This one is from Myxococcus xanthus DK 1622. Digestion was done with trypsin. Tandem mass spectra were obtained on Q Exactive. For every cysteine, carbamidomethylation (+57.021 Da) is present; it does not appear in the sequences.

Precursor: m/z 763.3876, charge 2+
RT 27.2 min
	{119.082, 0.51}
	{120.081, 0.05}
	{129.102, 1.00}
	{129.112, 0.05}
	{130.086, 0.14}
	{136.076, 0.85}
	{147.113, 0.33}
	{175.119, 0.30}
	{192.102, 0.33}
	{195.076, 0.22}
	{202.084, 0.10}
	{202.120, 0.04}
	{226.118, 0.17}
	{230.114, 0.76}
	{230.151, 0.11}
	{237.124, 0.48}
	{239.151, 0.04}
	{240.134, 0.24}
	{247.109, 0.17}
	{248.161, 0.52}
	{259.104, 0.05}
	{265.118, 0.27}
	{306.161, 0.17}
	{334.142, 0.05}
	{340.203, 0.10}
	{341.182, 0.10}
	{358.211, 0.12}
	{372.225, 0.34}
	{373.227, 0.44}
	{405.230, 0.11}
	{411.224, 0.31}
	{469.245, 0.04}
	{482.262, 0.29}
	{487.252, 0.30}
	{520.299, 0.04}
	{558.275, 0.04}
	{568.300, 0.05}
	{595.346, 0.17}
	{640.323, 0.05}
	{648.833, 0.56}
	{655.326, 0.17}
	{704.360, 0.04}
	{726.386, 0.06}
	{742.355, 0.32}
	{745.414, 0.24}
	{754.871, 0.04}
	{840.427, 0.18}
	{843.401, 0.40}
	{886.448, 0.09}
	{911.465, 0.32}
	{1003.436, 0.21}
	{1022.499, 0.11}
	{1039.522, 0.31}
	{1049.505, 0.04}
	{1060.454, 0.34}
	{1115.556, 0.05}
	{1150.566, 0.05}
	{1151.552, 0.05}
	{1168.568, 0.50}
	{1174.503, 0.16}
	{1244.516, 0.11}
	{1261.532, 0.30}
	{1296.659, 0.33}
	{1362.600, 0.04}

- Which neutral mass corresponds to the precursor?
  Taking the proton mass 1.00728 off the m/z and then multiplying by 2 gives 1524.761 Da.

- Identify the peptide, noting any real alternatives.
  TQKEQANMLAYTK
Probability: 99%

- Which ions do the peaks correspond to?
  y1-H2O (129.102); y1-NH3 (130.086); imm. Y (136.076); y1 (147.113); a2 (202.120); b2 (230.114); y2-H2O (230.151); y2 (248.161); b3-NH3 (341.182); b3 (358.211); y3 (411.224); b4-H2O (469.245); y4 (482.262); b4 (487.252); b10^2+ (558.275); y5 (595.346); y11-NH3^2+ (640.323); y11^2+ (648.833); y6 (726.386); precursor-NH3^2+ (754.871); y7 (840.427); y8 (911.465); y9-NH3 (1022.499); y9 (1039.522); b10 (1115.556); y10-H2O (1150.566); y10 (1168.568); y11 (1296.659)
Likely also present: YTSNGCTSSYVMR, charge 2, m/z 763.32; its peaks: y1 (175.119); b2 (265.118); y2 (306.161); y3 (405.230); y5 (655.326); y6 (742.355); y7 (843.401); y8 (1003.436); y9 (1060.454); y10 (1174.503); y11 (1261.532)